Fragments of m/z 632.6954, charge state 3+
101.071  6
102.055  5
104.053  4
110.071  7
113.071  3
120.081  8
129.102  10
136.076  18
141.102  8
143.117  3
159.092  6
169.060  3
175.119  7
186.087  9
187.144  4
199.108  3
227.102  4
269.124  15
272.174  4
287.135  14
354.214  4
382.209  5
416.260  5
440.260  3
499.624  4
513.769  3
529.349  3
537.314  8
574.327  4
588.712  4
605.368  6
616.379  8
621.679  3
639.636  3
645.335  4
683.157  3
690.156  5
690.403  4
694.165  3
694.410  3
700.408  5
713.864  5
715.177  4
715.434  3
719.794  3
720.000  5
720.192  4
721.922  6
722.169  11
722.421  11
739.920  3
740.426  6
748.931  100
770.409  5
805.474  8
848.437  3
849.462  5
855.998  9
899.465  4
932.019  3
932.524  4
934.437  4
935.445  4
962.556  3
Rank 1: ANTIPSNVLTSISARVPR, probability 0.90
Modifications: none
Calculated mass: 1895.0589 Da
Explained intensity: 43%
Backbone bonds with an ion: 6 of 17
Species: Akkermansia muciniphila
Neutral mass: 1895.064 Da
Explained peaks:
- b(2)-17, 169.060
- y(1), 175.119
- b(2), 186.087
- b(3)-18, 269.124
- y(2), 272.174
- b(3), 287.135
- y(3)-17, 354.214
- b(4)-18, 382.209
- y(13)^2, 700.408
- y(14)-18^2, 739.920
- y(14)-17^2, 740.426
- y(14)^2, 748.931
- y(15)^2, 805.474
- y(16)^2, 855.998

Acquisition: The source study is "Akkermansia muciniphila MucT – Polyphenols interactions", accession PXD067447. The sample was obtained from Akkermansia muciniphila ATCC BAA-835. The digestion used trypsin. Acquisition details: instrument Orbitrap Exploris 480, fragmentation HCD.